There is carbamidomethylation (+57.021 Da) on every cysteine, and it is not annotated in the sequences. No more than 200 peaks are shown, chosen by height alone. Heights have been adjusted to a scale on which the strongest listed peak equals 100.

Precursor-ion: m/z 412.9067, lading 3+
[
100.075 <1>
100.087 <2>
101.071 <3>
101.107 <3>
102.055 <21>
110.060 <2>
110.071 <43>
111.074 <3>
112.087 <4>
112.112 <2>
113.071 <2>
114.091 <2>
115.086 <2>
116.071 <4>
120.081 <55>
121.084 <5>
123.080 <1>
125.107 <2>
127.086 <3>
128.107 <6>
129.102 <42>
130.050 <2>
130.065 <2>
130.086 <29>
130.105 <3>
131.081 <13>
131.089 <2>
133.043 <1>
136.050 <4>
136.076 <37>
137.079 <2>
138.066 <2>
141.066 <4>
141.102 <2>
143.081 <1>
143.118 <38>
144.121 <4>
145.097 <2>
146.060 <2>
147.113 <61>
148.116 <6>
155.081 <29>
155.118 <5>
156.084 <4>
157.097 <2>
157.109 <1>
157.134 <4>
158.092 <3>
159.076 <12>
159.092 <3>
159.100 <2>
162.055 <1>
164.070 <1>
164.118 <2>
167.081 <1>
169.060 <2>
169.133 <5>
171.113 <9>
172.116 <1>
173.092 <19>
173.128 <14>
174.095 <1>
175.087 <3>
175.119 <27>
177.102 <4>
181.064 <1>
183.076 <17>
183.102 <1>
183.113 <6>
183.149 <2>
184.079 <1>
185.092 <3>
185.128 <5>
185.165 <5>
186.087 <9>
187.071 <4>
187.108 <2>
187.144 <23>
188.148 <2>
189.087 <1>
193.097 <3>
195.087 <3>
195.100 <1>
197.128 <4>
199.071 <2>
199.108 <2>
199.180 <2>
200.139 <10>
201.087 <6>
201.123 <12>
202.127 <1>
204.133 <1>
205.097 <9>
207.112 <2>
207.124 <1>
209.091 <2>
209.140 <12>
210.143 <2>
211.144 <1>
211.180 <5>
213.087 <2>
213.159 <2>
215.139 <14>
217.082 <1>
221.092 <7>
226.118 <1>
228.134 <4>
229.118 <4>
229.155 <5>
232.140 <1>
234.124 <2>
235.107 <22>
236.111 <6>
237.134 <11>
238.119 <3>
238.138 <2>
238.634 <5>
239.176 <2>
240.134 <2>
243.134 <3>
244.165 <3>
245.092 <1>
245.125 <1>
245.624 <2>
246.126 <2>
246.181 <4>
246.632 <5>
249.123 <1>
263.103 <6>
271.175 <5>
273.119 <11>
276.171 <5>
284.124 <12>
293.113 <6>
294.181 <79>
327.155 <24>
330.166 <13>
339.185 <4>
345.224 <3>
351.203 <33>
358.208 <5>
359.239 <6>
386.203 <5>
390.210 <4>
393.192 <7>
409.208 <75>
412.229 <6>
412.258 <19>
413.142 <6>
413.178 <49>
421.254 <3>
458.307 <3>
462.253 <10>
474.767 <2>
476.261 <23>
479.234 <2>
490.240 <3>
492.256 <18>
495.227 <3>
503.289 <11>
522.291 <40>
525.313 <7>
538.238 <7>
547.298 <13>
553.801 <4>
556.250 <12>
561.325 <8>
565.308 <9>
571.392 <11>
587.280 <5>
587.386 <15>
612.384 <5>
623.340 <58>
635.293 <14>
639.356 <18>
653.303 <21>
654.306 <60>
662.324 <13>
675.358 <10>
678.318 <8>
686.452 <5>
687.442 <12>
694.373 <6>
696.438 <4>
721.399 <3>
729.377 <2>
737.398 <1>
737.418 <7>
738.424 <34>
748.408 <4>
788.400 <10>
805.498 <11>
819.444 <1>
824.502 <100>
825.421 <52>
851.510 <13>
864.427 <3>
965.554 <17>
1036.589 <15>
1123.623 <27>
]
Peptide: LSANIVNHQLK
Match confidence: firm, 99%
Modified residues: none | Calculated mass: 1235.6986 Da | Precursor error: -0.3 ppm | Explained intensity: 19% | Cleavages seen: 8 of 10 | Measured neutral mass: 1235.698 Da
Annotated peaks: y1 147.113, y4 525.313, y5 639.356, y6 738.424, y7 851.510, y8 965.554, y9 1036.589, y10 1123.623, b2 201.123, b4 386.203, y1-H2O 129.102, y1-NH3 130.086, y6-NH3 721.399, y8-NH3 2+ 474.767, y10-NH3 2+ 553.801, b2-H2O 183.113, a2 173.128, a3 244.165, a4 358.208, imm. Q 101.071, imm. K 101.107, imm. H 110.071, imm. H 13C 111.074, y1-NH3 13C 131.089, y1 13C 148.116, b2 13C 202.127

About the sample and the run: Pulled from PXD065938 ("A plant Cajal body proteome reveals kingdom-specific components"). Sample origin: Nicotiana benthamiana. Sample conditions: material: leaf nuclear fractions and isolated Cajal bodies; extract: fluorescence-activated sorted nuclei and particles, crosslink reversed; method: label-free, Orbitrap Exploris 480, top20 HCD; pooled peak list. The sample was digested using trypsin. Charge deconvolution was applied to those fragments whose charge was readable.